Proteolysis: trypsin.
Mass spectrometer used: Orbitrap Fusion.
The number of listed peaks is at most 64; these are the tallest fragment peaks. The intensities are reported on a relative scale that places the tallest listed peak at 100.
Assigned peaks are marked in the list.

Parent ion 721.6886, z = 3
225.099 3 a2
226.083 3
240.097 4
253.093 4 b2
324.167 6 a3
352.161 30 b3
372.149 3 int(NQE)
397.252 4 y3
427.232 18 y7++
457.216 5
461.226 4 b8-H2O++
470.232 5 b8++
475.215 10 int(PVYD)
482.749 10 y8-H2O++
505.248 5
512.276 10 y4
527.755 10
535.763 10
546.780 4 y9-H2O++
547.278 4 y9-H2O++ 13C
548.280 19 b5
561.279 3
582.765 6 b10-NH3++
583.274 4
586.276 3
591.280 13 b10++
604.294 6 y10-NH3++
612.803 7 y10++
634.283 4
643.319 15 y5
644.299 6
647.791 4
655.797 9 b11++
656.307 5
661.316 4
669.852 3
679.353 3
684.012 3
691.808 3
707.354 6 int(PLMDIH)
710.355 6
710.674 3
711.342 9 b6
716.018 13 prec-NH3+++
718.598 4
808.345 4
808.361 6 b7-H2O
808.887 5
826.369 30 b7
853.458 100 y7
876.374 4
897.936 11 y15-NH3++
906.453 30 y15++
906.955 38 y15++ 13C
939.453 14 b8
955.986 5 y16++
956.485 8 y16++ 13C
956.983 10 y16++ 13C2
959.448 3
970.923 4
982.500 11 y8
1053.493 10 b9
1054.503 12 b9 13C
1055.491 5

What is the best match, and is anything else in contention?
N[Deamidated]HVPVYDLNQEPLMDIHK - 99%

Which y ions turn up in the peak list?
y3, y4, y5, y7, y8, y10, y15 and y16.